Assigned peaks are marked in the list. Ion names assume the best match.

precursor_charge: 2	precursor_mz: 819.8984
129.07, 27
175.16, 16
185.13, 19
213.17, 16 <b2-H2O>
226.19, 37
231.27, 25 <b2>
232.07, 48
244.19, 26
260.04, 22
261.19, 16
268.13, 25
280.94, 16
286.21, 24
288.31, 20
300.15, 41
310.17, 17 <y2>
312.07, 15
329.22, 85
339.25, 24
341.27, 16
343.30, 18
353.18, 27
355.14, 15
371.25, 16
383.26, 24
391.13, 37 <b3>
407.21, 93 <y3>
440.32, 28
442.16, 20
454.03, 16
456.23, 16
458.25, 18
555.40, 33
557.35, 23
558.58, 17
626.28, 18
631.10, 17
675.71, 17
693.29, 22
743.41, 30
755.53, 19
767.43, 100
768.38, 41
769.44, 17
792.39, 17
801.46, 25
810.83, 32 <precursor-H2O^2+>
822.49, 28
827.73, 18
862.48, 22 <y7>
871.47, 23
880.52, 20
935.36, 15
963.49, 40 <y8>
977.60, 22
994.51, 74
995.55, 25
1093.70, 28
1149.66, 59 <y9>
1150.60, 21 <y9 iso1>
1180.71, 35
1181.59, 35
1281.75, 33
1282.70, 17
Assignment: TEC[Carbamidomethyl]VWTLQVDPKY (probable)
PTMs: carbamidomethylation on C3
Elemental formula: C74H111N17O23S
Error: +3.8 ppm
Measured neutral mass: 1637.782 Da

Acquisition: The sample originates from Sus scrofa domesticus. The study asks which proteins in seminal plasma extracellular vesicles relate to sperm motility in boars. Eight Duroc boars were split into high and low sperm motility groups (four each), and vesicle proteomes were compared by label-free LC-MS/MS alongside whole-transcriptome sequencing. Digest: trypsin. Fragmentation method: HCD. Low-resolution MS/MS; allow 0.5 m/z on fragment masses.